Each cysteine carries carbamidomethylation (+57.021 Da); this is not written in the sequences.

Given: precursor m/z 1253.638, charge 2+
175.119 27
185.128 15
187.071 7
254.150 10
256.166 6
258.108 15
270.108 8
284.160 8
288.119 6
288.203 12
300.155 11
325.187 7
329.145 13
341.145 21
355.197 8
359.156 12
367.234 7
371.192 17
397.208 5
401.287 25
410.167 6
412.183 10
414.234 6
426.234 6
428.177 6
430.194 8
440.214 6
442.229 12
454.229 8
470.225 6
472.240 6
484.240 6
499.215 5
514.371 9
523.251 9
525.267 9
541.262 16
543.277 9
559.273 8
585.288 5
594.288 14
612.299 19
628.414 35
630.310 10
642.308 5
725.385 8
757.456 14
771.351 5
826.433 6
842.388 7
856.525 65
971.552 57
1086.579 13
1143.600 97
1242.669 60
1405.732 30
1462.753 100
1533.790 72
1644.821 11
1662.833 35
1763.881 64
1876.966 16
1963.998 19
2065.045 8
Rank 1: AIADATSLTEAGYVGDDVENILLR
How sure: 99%
Modified residues: none
Elemental formula: C108H176N28O40
Monoisotopic mass: 2505.2599 Da
Intensity explained: 81%
Bond coverage: 22 of 23
Protein: ATP-dependent Clp protease ATP-binding subunit ClpX (clpX, P63789)
Taxon: Staphylococcus aureus
Neutral mass: 2505.261 Da
Specificity: one end was not made by the enzyme
Peak labels:
| m/z | ion |
|---|---|
| 175.119 | y1+ |
| 185.128 | b2+ |
| 187.071 | AD internal |
| 256.166 | b3+ |
| 258.108 | ADA internal |
| 270.108 | DAT-H2O internal |
| 288.119 | DAT internal |
| 288.203 | y2+ |
| 300.155 | IAD internal |
| 359.156 | ADAT internal |
| 371.192 | b4+ |
| 401.287 | y3+ |
| 414.234 | a5+ |
| 442.229 | b5+ |
| 514.371 | y4+ |
| 525.267 | b6-H2O+ |
| 543.277 | b6+ |
| 612.299 | b7-H2O+ |
| 628.414 | y5+ |
| 630.310 | b7+ |
| 725.385 | b8-H2O+ |
| 757.456 | y6+ |
| 826.433 | b9-H2O+ |
| 856.525 | y7+ |
| 971.552 | y8+ |
| 1086.579 | y9+ |
| 1143.600 | y10+ |
| 1242.669 | y11+ |
| 1405.732 | y12+ |
| 1462.753 | y13+ |
| 1533.790 | y14+ |
| 1644.821 | y15-H2O+ |
| 1662.833 | y15+ |
| 1763.881 | y16+ |
| 1876.966 | y17+ |
| 1963.998 | y18+ |
| 2065.045 | y19+ |

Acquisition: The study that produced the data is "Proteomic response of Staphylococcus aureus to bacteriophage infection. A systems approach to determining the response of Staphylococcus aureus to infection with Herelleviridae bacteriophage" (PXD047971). The sample was sourced from Staphylococcus aureus. Digestion protease: trypsin. Spectrometer: Q Exactive HF.